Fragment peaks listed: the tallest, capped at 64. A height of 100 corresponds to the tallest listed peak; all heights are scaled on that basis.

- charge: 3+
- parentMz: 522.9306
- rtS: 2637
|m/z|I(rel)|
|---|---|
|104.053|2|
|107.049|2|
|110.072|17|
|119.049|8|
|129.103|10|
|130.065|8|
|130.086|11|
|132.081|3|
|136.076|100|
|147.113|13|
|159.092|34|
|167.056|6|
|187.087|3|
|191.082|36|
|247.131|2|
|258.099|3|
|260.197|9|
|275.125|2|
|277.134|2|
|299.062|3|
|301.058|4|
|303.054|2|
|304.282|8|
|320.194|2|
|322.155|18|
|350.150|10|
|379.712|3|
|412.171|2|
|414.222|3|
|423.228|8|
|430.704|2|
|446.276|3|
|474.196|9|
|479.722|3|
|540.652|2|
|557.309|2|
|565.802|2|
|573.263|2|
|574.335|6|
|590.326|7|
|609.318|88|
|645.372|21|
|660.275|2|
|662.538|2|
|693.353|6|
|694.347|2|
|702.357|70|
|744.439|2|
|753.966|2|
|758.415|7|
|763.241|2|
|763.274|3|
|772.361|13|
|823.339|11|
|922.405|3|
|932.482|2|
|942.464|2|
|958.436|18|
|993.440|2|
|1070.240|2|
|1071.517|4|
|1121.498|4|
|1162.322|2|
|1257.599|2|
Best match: YWSRDDVAQWLK [0.99]
Molecular formula: C73H103N19O20
Theoretical neutral mass: 1565.7627 Da
Error: +4.6 ppm
Explained intensity: 68%
Backbone bonds with an ion: 9 of 11
Taxon: Homo sapiens
Fragment assignments:
129.103 y1-H2O
130.086 y1-NH3
136.076 imm Y
147.113 y1
159.092 imm W
260.197 y2
322.155 a2
350.150 b2
412.171 b6++
446.276 y3
474.196 int SRDD
557.309 y4-NH3
565.802 y9++
574.335 y4
609.318 y10++
645.372 y5
693.353 y11-H2O++
702.357 y11++
744.439 y6
823.339 b6
922.405 b7
993.440 b8
1121.498 b9

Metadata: Taxonomy: Homo sapiens. Recorded for this sample: strain: U2OS; material: cells; extract: SUMO-modified peptides enriched; method: Q Exactive HF, fractionated; fraction: fraction 5. Tandem mass spectra were obtained by HCD.